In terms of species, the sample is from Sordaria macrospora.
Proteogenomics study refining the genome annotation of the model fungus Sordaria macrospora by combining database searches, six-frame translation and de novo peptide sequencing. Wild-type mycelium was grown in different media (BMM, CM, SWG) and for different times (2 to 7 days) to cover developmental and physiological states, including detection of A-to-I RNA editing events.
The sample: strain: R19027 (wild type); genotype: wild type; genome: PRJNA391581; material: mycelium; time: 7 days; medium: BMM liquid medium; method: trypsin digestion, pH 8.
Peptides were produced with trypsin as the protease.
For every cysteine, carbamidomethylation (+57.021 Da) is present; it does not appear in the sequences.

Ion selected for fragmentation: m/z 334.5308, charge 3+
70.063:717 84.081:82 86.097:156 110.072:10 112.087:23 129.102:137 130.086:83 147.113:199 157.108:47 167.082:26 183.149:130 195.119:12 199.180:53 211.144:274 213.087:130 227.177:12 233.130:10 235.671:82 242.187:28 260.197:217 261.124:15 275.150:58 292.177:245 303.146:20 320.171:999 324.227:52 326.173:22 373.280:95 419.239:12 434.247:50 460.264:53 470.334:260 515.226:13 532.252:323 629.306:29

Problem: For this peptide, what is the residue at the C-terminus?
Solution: The residue is lysine (K).

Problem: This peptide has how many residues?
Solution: 8 amino acid residues.

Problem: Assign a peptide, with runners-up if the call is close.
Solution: RVM(+15.99)EPLIK
How sure: confident

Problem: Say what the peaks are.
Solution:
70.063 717 none
84.081 82 Imm-K-NH3
86.097 156 Imm-L/I
110.072 10 none
112.087 23 Imm-R-NH3
129.102 137 y1-H2O
130.086 83 y1-NH3
147.113 199 y1
157.108 47 none
167.082 26 none
183.149 130 internal PL-CO
195.119 12 none
199.180 53 internal LI-CO
211.144 274 internal PL
213.087 130 none
227.177 12 internal LI
233.130 10 none
235.671 82 y4²⁺
242.187 28 y2-H2O
260.197 217 y2
261.124 15 none
275.150 58 none
292.177 245 none
303.146 20 none
320.171 999 none
324.227 52 internal PLI
326.173 22 none
373.280 95 y3
419.239 12 b7-H2O²⁺
434.247 50 none
460.264 53 none
470.334 260 y4
515.226 13 b4-NH3
532.252 323 b4
629.306 29 b5